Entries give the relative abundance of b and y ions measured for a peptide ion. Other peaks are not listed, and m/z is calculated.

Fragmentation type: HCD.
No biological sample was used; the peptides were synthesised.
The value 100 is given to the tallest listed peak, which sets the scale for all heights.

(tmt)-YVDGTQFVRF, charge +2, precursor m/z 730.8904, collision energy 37
peak(166.0863, 2) y1
peak(322.1874, 9) y2
peak(393.2336, 54) b1
peak(421.2558, 7) y3
peak(492.3019, 25) b2
peak(568.3242, 7) y4
peak(607.3289, 78) b3
peak(648.3509, 16) b9 2+
peak(664.3503, 19) b4
peak(696.3828, 5) y5
peak(765.3980, 23) b5
peak(797.4304, 2) y6
peak(854.4519, 100) y7
peak(893.4566, 43) b6
peak(969.4789, 16) y8
peak(1040.5250, 21) b7
peak(1068.5472, 21) y9
peak(1139.5934, 9) b8

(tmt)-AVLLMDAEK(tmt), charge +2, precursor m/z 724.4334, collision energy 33
peak(301.2073, 69) b1
peak(376.2757, 48) y1
peak(400.2757, 83) b2
peak(505.3183, 17) y2
peak(513.3598, 84) b3
peak(576.3555, 100) y3
peak(626.4438, 70) b4
peak(691.3824, 45) y4
peak(757.4844, 30) b5
peak(822.4229, 65) y5
peak(872.5113, 78) b6
peak(935.5070, 62) y6
peak(943.5484, 18) b7
peak(1048.5909, 62) y7
peak(1072.5909, 22) b8
peak(1147.6594, 39) y8

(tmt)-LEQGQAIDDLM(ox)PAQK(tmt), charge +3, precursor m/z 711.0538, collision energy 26
peak(336.7157, 36) y4 2+
peak(343.2543, 3) b1
peak(376.2757, 18) y1
peak(410.2334, 10) y5 2+
peak(472.2969, 3) b2
peak(504.3343, 13) y2
peak(575.3714, 8) y3
peak(657.3769, 4) b4
peak(672.4242, 100) y4
peak(785.4355, 13) b5
peak(819.4596, 10) y5
peak(856.4726, 24) b6
peak(969.5566, 11) b7
peak(1084.5836, 6) b8
peak(1162.5975, 3) y8
peak(1199.6106, 22) b9
peak(1312.6946, 8) b10
peak(1459.7300, 11) b11

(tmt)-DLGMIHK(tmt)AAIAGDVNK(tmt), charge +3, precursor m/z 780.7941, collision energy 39
peak(345.1971, 76) b1
peak(376.2757, 60) y1
peak(458.2812, 19) b2
peak(490.3187, 27) y2
peak(515.3027, 67) b3
peak(589.3871, 34) y3
peak(627.3757, 36) b7 2+
peak(646.3431, 100) b4
peak(662.8942, 27) b8 2+
peak(698.4128, 22) b9 2+
peak(704.4140, 5) y4
peak(754.9548, 5) b10 2+
peak(759.4272, 50) b5
peak(761.4355, 23) y5
peak(791.4775, 4) y11 2+
peak(832.4726, 25) y6
peak(876.4976, 9) b13 2+
peak(896.4861, 24) b6
peak(945.5566, 9) y7
peak(1016.5938, 15) y8
peak(1087.6309, 17) y9
peak(1324.7811, 5) b8

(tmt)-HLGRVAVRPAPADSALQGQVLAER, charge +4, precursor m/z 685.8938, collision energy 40
peak(175.1190, 58) y1
peak(304.1616, 9) y2
peak(347.2215, 13) b4 2+
peak(367.2291, 14) b1
peak(373.5751, 1) b8 3+
peak(375.1987, 30) y3
peak(396.7557, 2) b5 2+
peak(405.9261, 2) b9 3+
peak(429.6051, 3) b10 3+
peak(432.2743, 2) b6 2+
peak(461.9560, 2) b11 3+
peak(480.3132, 9) b2
peak(481.8085, 3) b7 2+
peak(485.6350, 3) b12 3+
peak(488.2827, 51) y4
peak(523.9774, 89) b13 3+
peak(537.3347, 3) b3
peak(552.9880, 35) b14 3+
peak(559.8591, 7) b8 2+
peak(576.6671, 42) b15 3+
peak(587.3511, 39) y5
peak(614.3618, 17) b16 3+
peak(643.9040, 2) b10 2+
peak(657.0480, 12) b17 3+
peak(676.0551, 9) b18 3+
peak(693.4357, 1) b4
peak(715.4097, 18) y6
peak(718.7413, 5) b19 3+
peak(727.9489, 4) b12 2+
peak(754.4206, 3) y22 3+
peak(772.4312, 100) y7
peak(785.4624, 83) b13 2+
peak(828.9784, 36) b14 2+
peak(856.1520, 1) b23 3+
peak(864.4969, 49) b15 2+
peak(900.4897, 55) y8
peak(921.0390, 19) b16 2+
peak(962.6097, 3) b7
peak(985.0683, 4) b17 2+
peak(1013.5738, 25) y9
peak(1024.5660, 4) y20 2+
peak(1077.6083, 5) b19 2+
peak(1084.6110, 5) y10
peak(1118.7108, 1) b8
peak(1171.6429, 18) y11
peak(1187.6693, 2) y23 2+
peak(1286.6699, 2) y12
peak(1454.7598, 2) y14
peak(1622.8496, 2) y16

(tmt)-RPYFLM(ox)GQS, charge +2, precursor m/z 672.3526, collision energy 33
peak(106.0499, 9) y1
peak(234.1084, 27) y2
peak(291.1299, 16) y3
peak(386.2713, 93) b1
peak(397.2315, 31) b4 2+
peak(438.1653, 9) y4
peak(453.7736, 62) b5 2+
peak(483.3241, 2) b2
peak(527.2913, 47) b6 2+
peak(551.2494, 5) y5
peak(555.8020, 29) b7 2+
peak(619.8313, 100) b8 2+
peak(646.3874, 18) b3
peak(698.3178, 4) y6
peak(793.4558, 33) b4
peak(906.5399, 38) b5
peak(958.4339, 5) y8
peak(1053.5753, 11) b6
peak(1110.5968, 7) b7

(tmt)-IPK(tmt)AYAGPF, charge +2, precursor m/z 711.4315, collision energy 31
peak(263.1390, 14) y2
peak(320.1605, 5) y3
peak(343.2543, 45) b1
peak(434.8047, 7) b4 2+
peak(516.3363, 27) b5 2+
peak(540.3080, 5) y8 2+
peak(551.8549, 28) b6 2+
peak(580.3656, 35) b7 2+
peak(628.8920, 9) b8 2+
peak(797.5649, 3) b3
peak(868.6021, 4) b4
peak(982.5559, 2) y7
peak(1031.6654, 5) b5
peak(1079.6086, 100) y8
peak(1102.7025, 6) b6
peak(1159.7240, 9) b7

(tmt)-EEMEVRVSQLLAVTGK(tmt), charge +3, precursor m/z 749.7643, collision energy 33
peak(376.2757, 50) y1
peak(433.2972, 50) y2
peak(488.2554, 25) b2
peak(534.3448, 75) y3
peak(633.4133, 50) y4
peak(659.3372, 25) b9 2+
peak(704.4504, 75) y5
peak(715.8792, 50) b10 2+
peak(748.3385, 100) b4
peak(772.4212, 75) b11 2+
peak(807.9398, 75) b12 2+
peak(817.5345, 25) y6
peak(857.4740, 50) b13 2+
peak(880.5187, 25) y14 2+
peak(907.9978, 25) b14 2+

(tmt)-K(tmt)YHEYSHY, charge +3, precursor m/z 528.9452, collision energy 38
peak(182.0812, 13) y1
peak(294.2177, 6) b1 2+
peak(319.1401, 25) y2
peak(375.7494, 7) b2 2+
peak(406.1721, 6) y3
peak(444.2788, 38) b3 2+
peak(508.8001, 100) b4 2+
peak(569.2354, 2) y4
peak(587.4281, 5) b1
peak(590.3318, 76) b5 2+
peak(633.8478, 54) b6 2+
peak(702.3773, 3) b7 2+
peak(750.4915, 2) b2
peak(1016.5930, 2) b4

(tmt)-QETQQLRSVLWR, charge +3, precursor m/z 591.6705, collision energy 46
peak(175.1190, 100) y1
peak(358.2288, 46) b1
peak(361.1983, 18) y2
peak(465.2876, 2) y7 2+
peak(474.2823, 18) y3
peak(487.2714, 59) b2
peak(529.3169, 2) y8 2+
peak(557.3143, 20) b7 2+
peak(573.3508, 11) y4
peak(588.3190, 34) b3
peak(593.3462, 3) y9 2+
peak(600.8303, 16) b8 2+
peak(643.8701, 6) y10 2+
peak(650.3646, 14) b9 2+
peak(660.3828, 40) y5
peak(706.9066, 4) b10 2+
peak(708.3913, 3) y11 2+
peak(716.3776, 27) b4
peak(844.4362, 20) b5
peak(957.5203, 6) b6
peak(1113.6213, 4) b7
peak(1415.7754, 3) y11